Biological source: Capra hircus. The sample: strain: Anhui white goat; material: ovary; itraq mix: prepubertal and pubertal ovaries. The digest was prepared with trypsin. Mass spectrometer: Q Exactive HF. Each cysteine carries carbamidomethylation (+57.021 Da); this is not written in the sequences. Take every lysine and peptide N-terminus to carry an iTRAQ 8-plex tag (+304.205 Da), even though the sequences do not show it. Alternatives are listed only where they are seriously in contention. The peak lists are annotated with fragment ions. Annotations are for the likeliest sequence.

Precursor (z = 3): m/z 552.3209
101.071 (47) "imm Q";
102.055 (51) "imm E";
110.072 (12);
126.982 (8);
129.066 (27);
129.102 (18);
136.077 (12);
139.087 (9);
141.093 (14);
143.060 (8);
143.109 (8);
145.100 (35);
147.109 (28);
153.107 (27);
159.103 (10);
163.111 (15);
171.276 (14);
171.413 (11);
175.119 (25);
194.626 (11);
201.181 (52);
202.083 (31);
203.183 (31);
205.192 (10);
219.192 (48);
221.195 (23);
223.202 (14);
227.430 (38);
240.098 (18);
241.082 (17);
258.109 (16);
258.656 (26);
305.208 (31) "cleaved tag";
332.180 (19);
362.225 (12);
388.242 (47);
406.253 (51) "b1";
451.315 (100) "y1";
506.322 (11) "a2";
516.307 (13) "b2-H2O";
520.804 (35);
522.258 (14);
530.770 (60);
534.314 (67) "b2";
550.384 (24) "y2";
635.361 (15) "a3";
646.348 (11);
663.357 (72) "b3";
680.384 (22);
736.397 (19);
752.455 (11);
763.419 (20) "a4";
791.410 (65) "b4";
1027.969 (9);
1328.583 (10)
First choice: TQEQISNVK 99%
Calculated monoisotopic mass: 1653.9511 Da
Cleavages seen: 6 of 8
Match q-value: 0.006
Neutral mass: 1653.941 Da